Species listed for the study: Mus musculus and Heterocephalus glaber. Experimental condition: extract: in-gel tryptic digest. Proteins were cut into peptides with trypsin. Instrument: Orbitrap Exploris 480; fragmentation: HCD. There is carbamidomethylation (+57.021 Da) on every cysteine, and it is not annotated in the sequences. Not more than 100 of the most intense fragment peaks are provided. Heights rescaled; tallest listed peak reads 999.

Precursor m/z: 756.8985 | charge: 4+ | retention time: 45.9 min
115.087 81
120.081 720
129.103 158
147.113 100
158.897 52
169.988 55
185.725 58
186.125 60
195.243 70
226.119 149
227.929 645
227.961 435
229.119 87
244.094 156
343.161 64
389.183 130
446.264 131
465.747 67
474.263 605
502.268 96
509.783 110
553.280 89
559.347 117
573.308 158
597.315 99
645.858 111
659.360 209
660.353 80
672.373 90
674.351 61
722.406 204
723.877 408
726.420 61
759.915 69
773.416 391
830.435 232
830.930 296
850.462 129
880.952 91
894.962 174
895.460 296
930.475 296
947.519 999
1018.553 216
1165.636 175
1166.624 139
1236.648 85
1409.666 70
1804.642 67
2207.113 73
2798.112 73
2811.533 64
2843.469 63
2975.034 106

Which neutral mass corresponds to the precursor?
M = (m/z − 1.00728) × 4 = 3023.565 Da.

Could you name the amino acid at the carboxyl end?
K = lysine.

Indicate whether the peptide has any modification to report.
Yes. Modification entry: oxidation on M9.

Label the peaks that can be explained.
120.081 [imm(F)] | 129.103 [y1-H2O] | 147.113 [y1] | 226.119 [PQ internal] | 229.119 [DL internal] | 244.094 [NE internal] | 343.161 [EVN internal] | 389.183 [PQY internal] | 446.264 [y4] | 465.747 [y8-NH3++] | 474.263 [y8++] | 502.268 [PQYL internal] | 509.783 [y9++] | 553.280 [b10++] | 559.347 [y5] | 573.308 [PQYLA internal] | 659.360 [b12++] | 672.373 [PQYLAV internal] | 674.351 [y12-H2O++] | 722.406 [y6] | 723.877 [b13++] | 773.416 [b14++] | 830.435 [b15++] | 830.930 [b15++ M+1] | 850.462 [y7] | 894.962 [b16++] | 895.460 [y16-NH3++] | 930.475 [b17++] | 947.519 [y8] | 1018.553 [y9] | 1165.636 [y10] | 1236.648 [y11]

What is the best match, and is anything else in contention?
#1 KTGLSLKDM[Oxidation]DLVEVNEAFAPQYLAVEK - confident